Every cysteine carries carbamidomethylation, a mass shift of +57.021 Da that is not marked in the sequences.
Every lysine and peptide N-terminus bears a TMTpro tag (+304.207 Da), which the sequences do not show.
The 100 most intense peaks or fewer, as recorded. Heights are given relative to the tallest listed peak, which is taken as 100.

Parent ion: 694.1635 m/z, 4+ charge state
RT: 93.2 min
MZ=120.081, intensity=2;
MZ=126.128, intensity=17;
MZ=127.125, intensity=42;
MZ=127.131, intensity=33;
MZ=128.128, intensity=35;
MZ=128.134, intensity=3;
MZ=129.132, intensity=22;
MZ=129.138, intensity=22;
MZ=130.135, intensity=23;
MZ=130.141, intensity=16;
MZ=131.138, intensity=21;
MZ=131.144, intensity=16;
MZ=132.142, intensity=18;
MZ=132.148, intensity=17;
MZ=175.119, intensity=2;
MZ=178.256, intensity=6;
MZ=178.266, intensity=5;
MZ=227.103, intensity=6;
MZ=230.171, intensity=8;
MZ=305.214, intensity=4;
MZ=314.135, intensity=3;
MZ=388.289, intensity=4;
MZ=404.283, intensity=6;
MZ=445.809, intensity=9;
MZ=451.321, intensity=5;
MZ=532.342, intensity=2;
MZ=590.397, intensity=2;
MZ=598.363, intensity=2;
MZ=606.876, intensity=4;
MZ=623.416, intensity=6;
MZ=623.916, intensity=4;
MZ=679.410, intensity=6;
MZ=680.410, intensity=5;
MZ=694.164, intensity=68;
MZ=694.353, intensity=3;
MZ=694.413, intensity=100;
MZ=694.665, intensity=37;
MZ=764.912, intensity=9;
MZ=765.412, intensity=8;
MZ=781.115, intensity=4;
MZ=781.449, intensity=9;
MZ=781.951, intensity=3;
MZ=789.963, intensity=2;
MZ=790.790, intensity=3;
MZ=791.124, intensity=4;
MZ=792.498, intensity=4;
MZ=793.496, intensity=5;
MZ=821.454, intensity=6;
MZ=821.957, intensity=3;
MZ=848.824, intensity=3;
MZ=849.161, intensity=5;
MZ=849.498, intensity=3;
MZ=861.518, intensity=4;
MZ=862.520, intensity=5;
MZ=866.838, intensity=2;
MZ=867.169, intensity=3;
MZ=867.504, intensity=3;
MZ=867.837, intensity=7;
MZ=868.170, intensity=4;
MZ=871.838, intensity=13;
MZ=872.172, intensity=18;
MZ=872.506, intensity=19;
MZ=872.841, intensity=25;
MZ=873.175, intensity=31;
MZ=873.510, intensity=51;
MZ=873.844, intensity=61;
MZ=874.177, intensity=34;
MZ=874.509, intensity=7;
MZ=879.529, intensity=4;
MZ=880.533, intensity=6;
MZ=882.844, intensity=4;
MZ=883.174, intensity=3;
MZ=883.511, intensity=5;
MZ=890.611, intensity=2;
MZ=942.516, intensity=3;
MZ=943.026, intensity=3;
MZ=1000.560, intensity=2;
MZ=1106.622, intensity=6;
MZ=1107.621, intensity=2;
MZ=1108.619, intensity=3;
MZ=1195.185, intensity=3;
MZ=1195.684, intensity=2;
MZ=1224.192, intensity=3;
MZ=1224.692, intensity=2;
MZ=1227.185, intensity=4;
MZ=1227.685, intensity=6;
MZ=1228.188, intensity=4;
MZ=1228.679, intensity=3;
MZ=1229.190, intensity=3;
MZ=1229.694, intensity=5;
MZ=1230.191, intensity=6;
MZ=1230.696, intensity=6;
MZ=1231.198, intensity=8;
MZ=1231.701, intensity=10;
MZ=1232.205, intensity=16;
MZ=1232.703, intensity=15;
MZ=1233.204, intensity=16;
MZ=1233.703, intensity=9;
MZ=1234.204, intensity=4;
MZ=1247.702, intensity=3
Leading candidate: VTKEEW(+31.99)DIIEGLIRK (90%)
Modifications: dioxidation on W6; Precursor error: +1.5 ppm; Backbone bonds with an ion: 6 of 14; Protein match: 2,4-dienoyl-CoA reductase [(3E)-enoyl-CoA-producing], mitochondrial (Decr1, Q9CQ62); Protein positions: 317-331; Order taken from the database: T2-E5, W6-D7, I9-E10, G11-R14
Peak labels:
mz,ion
126.13,reporter ion
127.13,reporter ion
127.13,reporter ion
128.13,reporter ion
128.13,reporter ion
129.13,reporter ion
129.14,reporter ion
130.14,reporter ion
130.14,reporter ion
131.14,reporter ion
131.14,reporter ion
132.14,reporter ion
132.15,reporter ion
305.21,whole tag
404.28,b1
445.81,y5++
451.32,y1
590.40,y2-NH3
598.36,b5++
623.42,y8++
623.92,y8++ 13C
694.16,p++++
694.41,p++++ 13C
694.67,p++++ 13C2
764.91,b7++
765.41,b7++ 13C
781.45,y10-NH3++
781.95,y10-NH3++ 13C
789.96,y10++
790.79,y14+++
791.12,y14+++ 13C
821.45,b8++
821.96,b8++ 13C
890.61,y5
942.52,b10++
943.03,b10++ 13C

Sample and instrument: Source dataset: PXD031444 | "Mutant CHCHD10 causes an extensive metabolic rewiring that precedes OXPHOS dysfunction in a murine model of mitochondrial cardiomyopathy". Sample from Mus musculus. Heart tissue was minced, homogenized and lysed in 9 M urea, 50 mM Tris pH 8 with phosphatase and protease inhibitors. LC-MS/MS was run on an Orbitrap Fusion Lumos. Sample conditions: material: heart. The proteins underwent trypsin digestion. Recorded with HCD fragmentation (instrument: Orbitrap Fusion Lumos).